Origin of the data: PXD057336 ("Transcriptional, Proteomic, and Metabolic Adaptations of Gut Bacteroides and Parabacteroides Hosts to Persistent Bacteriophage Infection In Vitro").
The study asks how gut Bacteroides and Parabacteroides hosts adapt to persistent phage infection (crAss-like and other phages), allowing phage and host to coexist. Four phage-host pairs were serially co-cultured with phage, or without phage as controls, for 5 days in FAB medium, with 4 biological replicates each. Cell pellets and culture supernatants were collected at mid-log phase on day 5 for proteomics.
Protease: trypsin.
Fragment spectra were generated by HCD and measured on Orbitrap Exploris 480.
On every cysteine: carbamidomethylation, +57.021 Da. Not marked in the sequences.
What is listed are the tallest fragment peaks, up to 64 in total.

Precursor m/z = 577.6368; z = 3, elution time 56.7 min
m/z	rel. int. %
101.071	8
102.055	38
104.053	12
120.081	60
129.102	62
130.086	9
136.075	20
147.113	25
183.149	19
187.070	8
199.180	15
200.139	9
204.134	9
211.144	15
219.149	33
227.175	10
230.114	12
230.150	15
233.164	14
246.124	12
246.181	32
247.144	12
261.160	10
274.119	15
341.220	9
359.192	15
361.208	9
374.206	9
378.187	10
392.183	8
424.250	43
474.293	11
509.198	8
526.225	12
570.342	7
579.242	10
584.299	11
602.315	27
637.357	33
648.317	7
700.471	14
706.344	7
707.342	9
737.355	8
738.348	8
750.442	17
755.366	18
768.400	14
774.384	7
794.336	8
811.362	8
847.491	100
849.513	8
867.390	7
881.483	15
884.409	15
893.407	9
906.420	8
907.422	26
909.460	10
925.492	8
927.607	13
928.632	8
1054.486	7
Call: TKEPGANGEPLYLDVK
P(correct): 99%
Elemental formula: C77H123N19O26
Theoretical neutral mass: 1729.8887 Da
Share of listed intensity explained: 53%
Backbone bonds with an ion: 11 of 15
Observed mass: 1729.889 Da
Order not shown by the fragments: T1-K2, P4-A6, N7-G8
Fragment ions:
ion	m/z
imm E	102.055
y1-H2O+	129.102
y1-NH3+	130.086
imm Y	136.075
y1+	147.113
b2+	230.150
y2+	246.181
b3+	359.192
y3+	361.208
internal-PLY	374.206
b8++	378.187
internal-YLD	392.183
y7++	424.250
y4+	474.293
internal-PGANGE	526.225
b6+	584.299
internal-PLYLD	602.315
y5+	637.357
b8-H2O+	737.355
b8-NH3+	738.348
y6+	750.442
b8+	755.366
y7+	847.491
b9-NH3+	867.390
b9+	884.409